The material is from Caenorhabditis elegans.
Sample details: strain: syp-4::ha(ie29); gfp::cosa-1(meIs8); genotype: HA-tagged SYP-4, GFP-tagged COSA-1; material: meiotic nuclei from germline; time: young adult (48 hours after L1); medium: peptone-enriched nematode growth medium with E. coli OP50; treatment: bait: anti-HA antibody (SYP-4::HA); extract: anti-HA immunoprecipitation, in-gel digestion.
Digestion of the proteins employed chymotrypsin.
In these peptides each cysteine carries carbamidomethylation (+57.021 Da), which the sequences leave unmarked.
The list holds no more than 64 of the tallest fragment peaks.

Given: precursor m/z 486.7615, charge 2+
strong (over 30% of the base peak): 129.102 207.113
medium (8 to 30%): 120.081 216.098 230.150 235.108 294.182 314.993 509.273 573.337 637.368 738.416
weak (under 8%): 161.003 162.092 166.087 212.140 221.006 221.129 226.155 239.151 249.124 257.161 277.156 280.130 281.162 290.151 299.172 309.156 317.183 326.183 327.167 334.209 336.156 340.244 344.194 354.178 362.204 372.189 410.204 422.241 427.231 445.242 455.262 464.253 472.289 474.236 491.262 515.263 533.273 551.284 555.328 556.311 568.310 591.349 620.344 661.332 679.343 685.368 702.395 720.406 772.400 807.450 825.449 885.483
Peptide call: SFTKSQKF [very high]
Formula: C45H69N11O13 | Matched intensity: 68% | Measured neutral mass: 971.508 Da | Order taken from the database: none
Matched peaks:
207.113  a(2)
120.081  immonium F
738.416  y(6)
235.108  b(2)
294.182  y(2)
230.150  int TK
509.273  y(4)
637.368  y(5)
216.098  int SQ
166.087  y(1)
344.194  int KSQ
472.289  int KSQK
720.406  y(6)-18
445.242  int TKSQ
212.140  int TK-18
885.483  y(7)
299.172  int TKS-18
336.156  b(3)
551.284  b(5)
257.161  int QK
277.156  y(2)-17
249.124  int FT
326.183  int KSQ-18
491.262  y(4)-18
221.129  int FT-28
317.183  int TKS
464.253  b(4)
422.241  y(3)
661.332  b(6)-18
533.273  b(5)-18
679.343  b(6)
620.344  y(5)-17